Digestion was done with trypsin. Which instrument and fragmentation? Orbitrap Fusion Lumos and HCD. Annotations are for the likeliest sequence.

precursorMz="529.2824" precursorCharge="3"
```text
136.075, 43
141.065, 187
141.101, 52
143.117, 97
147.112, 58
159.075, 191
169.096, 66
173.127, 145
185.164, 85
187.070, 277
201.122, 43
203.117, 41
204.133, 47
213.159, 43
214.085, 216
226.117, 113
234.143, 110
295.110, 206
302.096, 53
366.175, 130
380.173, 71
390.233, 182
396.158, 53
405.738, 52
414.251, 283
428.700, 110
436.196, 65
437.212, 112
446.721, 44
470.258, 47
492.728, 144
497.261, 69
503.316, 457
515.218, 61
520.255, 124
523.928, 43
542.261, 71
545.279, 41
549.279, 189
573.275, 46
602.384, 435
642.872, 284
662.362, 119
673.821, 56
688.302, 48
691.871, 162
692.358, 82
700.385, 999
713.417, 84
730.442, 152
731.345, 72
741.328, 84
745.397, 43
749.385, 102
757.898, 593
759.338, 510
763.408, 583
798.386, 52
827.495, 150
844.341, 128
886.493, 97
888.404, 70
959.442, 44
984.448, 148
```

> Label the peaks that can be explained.
mz,ion
700.385,y12^2+
757.898,y13^2+
759.338,b7
503.316,y4
602.384,y5
642.872,y11^2+
414.251,y7^2+
187.070,b2
159.075,a2
390.233,y3
691.871,y12-NH3^2+
730.442,y6
827.495,y7
984.448,b9
492.728,b9^2+
226.117,PQ internal
234.143,y2
428.700,b8^2+
749.385,y13-NH3^2+
185.164,VI-CO internal
713.417,y6-NH3
741.328,b7-H2O
731.345,a7
380.173,b7^2+
542.261,b10^2+
515.218,b5
147.112,y1
302.096,b3
405.738,y7-NH3^2+
213.159,VI internal

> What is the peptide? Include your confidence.
ADDGRPFPQVIK[+27.9949]SK [0.85]

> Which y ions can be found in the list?
y1, y2, y3, y4, y5, y6, y7, y11, y12 and y13.

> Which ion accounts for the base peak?
m/z 700.385, ion y12^2+, the last 12 residues (DGRPFPQVIKSK), charge 2+.

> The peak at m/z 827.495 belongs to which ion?
m/z 827.495, ion y7, the last 7 residues (PQVIKSK), charge 1+.